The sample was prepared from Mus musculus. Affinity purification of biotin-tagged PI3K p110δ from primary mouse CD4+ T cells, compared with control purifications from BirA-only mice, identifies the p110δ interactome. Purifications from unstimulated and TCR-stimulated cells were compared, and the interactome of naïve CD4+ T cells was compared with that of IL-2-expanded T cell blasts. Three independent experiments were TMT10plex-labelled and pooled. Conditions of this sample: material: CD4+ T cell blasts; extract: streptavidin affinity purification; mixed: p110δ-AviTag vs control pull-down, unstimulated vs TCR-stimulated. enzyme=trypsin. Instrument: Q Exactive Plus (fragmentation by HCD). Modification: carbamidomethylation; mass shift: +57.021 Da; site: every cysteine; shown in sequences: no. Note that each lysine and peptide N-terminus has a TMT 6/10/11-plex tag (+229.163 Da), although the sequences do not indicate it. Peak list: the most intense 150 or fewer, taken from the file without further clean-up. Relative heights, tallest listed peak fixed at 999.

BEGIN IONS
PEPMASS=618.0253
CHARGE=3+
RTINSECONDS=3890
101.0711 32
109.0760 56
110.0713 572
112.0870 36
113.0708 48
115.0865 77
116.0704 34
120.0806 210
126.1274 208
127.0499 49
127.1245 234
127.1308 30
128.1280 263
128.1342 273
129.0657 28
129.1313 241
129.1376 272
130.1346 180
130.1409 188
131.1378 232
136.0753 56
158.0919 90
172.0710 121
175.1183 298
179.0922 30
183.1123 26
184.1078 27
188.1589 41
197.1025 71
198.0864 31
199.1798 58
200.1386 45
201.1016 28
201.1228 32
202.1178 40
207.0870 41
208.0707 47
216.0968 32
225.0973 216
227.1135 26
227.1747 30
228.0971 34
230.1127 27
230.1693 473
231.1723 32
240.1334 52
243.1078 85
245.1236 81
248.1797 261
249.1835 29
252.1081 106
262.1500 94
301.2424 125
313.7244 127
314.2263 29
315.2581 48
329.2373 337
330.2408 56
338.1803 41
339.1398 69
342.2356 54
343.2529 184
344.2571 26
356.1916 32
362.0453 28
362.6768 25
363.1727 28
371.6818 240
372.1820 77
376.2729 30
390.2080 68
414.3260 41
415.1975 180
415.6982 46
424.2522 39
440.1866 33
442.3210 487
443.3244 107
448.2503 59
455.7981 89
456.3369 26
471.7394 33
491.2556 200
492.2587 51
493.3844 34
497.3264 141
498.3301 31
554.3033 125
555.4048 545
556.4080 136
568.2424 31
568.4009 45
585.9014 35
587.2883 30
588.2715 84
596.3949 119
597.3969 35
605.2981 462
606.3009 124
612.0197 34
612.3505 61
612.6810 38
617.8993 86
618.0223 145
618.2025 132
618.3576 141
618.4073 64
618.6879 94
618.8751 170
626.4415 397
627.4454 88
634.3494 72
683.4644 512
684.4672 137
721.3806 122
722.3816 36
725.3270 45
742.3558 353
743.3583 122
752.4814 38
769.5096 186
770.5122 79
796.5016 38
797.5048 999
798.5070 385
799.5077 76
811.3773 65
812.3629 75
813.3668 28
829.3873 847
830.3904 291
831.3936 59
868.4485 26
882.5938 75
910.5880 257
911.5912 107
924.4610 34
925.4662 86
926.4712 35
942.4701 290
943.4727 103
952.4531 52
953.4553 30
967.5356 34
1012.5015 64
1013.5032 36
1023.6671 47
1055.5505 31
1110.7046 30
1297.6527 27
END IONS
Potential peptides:
* VILAGNLLSHNTQSR | high
Modifications: only the fixed ones; Chemical formula: C77[13C]4H139N24[15N]O24; Precursor mass error: +0.6 ppm; Cleavages seen: 14 of 14; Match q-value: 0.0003; Protein match: DNA polymerase delta subunit 2 (Pold2, O35654); Protein positions: 241-255; Taxon: Mus musculus; Order not fixed by the main ion series: none
Assigned peaks:
101.0711 → imm(Q)
110.0713 → imm(H)
112.0870 → imm(R-NH3)
126.1274 → reporter
127.1245 → reporter
127.1308 → reporter
128.1280 → reporter
128.1342 → reporter
129.0657 → internal-AG
129.1313 → reporter
129.1376 → reporter
130.1346 → reporter
130.1409 → reporter
131.1378 → reporter
158.0919 → y_1-NH3
172.0710 → internal-GN
175.1183 → y_1
183.1123 → internal-LS-H2O
197.1025 → internal-SH-CO
198.0864 → internal-NT-H2O
199.1798 → internal-IL-CO
201.1228 → internal-LS
202.1178 → internal-TQ-CO
207.0870 → internal-SH-H2O
216.0968 → internal-NT
225.0973 → internal-SH
227.1747 → internal-IL
230.1127 → internal-TQ
230.1693 → whole tag
231.1723 → whole tag isotope
243.1078 → internal-AGN
245.1236 → y_2-NH3
252.1081 → internal-HN
262.1500 → y_2
301.2424 → a_1
329.2373 → b_1
330.2408 → b_1 isotope
338.1803 → internal-LSH
339.1398 → internal-SHN
356.1916 → internal-LAGN
362.6768 → y_6-H2O++
363.1727 → y_6-NH3++
371.6818 → y_6++
372.1820 → y_6++ isotope
390.2080 → y_3
414.3260 → a_2
415.1975 → y_7++
415.6982 → y_7++ isotope
440.1866 → internal-SHNT
442.3210 → b_2
443.3244 → b_2 isotope
471.7394 → y_8++
491.2556 → y_4
492.2587 → y_4 isotope
555.4048 → b_3
556.4080 → b_3 isotope
587.2883 → y_5-H2O
588.2715 → y_5-NH3
605.2981 → y_5
606.3009 → y_5 isotope
612.0197 → precursor-H2O+++
612.3505 → precursor-NH3+++
612.6810 → precursor-NH3+++ isotope
618.0223 → precursor+++
618.3576 → precursor+++ isotope
618.6879 → precursor+++ 2nd isotope
626.4415 → b_4
627.4454 → b_4 isotope
683.4644 → b_5
684.4672 → b_5 isotope
725.3270 → y_6-NH3
742.3558 → y_6
743.3583 → y_6 isotope
769.5096 → a_6
770.5122 → a_6 isotope
797.5048 → b_6
798.5070 → b_6 isotope
799.5077 → b_6 2nd isotope
811.3773 → y_7-H2O
812.3629 → y_7-NH3
813.3668 → y_7-NH3 isotope
829.3873 → y_7
830.3904 → y_7 isotope
831.3936 → y_7 2nd isotope
882.5938 → a_7
910.5880 → b_7
911.5912 → b_7 isotope
924.4610 → y_8-H2O
942.4701 → y_8
943.4727 → y_8 isotope
1023.6671 → b_8
1055.5505 → y_9
1110.7046 → b_9
1297.6527 → y_12